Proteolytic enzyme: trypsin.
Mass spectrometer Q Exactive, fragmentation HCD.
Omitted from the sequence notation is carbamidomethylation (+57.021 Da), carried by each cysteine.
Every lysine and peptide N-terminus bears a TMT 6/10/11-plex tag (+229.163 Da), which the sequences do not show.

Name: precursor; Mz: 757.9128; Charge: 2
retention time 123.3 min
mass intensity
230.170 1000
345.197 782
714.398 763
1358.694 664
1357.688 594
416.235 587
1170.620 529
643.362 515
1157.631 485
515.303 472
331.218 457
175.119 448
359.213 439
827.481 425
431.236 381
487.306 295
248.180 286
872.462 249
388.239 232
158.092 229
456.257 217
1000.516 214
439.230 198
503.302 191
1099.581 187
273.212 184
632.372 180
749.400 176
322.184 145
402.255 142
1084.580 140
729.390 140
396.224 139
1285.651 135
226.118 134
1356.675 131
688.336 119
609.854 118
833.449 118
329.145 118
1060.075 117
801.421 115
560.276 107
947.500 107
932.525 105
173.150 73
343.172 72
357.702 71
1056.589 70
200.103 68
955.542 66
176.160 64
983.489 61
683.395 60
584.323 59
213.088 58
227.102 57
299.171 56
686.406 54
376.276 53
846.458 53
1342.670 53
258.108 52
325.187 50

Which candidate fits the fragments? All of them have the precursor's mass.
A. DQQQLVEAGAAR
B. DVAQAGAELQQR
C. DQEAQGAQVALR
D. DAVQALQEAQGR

It is D, DAVQALQEAQGR.

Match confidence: 0.99
Peak assignments:
158.09 → y1-NH3+
175.12 → y1+
200.10 → QA internal
230.17 → intact tag
258.11 → QE internal
299.17 → AVQ internal
329.15 → QEA internal
343.17 → y3-NH3+
345.20 → b1+
388.24 → a2+
416.24 → b2+
431.24 → y4+
487.31 → a3+
515.30 → b3+
560.28 → y5+
643.36 → b4+
686.41 → a5+
688.34 → y6+
714.40 → b5+
749.40 → prec-NH3++
801.42 → y7+
827.48 → b6+
872.46 → y8+
955.54 → b7+
983.49 → y9-NH3+
1000.52 → y9+
1056.59 → a8+
1084.58 → b8+
1099.58 → y10+
1170.62 → y11+